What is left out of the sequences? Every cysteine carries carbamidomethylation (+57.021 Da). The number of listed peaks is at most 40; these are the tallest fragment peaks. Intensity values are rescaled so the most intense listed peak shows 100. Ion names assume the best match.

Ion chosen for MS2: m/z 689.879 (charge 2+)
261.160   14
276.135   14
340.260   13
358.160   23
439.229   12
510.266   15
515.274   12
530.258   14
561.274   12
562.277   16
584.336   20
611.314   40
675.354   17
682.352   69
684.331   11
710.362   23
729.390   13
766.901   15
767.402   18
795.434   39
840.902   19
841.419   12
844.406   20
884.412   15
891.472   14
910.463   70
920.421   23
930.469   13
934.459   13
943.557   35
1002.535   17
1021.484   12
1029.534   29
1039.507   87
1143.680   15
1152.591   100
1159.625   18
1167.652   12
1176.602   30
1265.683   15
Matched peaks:
| m/z | ion |
|---|---|
| 439.229 | y3 |
| 510.266 | y4 |
| 611.314 | y5 |
| 682.352 | y6 |
| 795.434 | y7 |
| 910.463 | y8 |
| 1039.507 | y9 |
| 1152.591 | y10 |
| 1265.683 | y11 |
| 340.260 | b3 |
| 584.336 | b5 |
| 1021.484 | y9-H2O |
| 358.160 | LED internal |
ID: ILLEDLATAYTR
How sure: 99%
Theoretical neutral mass: 1377.7504 Da | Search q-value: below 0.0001 | From protein: Phenolphthiocerol/phthiocerol polyketide synthase subunit E (MXAN_4001, Q1D592) | Position in protein: 3455-3466 | Taxon: Myxococcus xanthus

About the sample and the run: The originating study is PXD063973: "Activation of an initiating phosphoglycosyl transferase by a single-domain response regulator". Derived from Myxococcus xanthus DK 1622. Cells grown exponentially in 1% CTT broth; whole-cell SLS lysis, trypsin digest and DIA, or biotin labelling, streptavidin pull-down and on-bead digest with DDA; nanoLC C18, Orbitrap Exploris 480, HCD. The sample: strain: DK1622 background; material: cells. Protein cleavage by trypsin. Data were collected with HCD fragmentation on Orbitrap Exploris 480.